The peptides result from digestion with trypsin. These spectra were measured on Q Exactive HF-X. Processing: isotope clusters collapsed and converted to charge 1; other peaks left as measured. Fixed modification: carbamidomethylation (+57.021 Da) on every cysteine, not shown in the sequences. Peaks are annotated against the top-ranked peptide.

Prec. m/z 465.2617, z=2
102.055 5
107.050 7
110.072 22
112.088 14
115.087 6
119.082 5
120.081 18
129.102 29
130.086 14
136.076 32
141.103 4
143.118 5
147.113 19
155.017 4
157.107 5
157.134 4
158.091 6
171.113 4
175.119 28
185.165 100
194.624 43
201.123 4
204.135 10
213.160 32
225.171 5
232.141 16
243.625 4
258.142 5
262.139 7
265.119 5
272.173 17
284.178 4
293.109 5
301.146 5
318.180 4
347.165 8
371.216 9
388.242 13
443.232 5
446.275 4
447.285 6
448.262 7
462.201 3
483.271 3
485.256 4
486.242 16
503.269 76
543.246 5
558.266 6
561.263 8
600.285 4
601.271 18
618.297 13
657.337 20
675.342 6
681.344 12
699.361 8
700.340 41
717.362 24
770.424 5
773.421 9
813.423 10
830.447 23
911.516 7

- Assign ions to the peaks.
  y1 +R (175.119); y2 +G (232.141); y3 +R (388.242); y4 +D (503.269); y5 +D (618.297); y6 +V (717.362); y7 +I (830.447); b2 +VI (213.160); y1-H2O (157.107); y1-NH3 (158.091); y3-NH3 (371.216); y4-H2O (485.256); y4-NH3 (486.242); y4-NH3++ (243.625); y5-H2O (600.285); y5-NH3 (601.271); y6-NH3 (700.340); y7-NH3 (813.423); a2 (185.165); immonium R-NH3 (112.088)

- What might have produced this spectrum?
  - VIVDDRGR: 99%

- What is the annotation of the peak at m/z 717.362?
  m/z 717.362 is due to y6, that is, the last 6 residues (VDDRGR), charge 1+.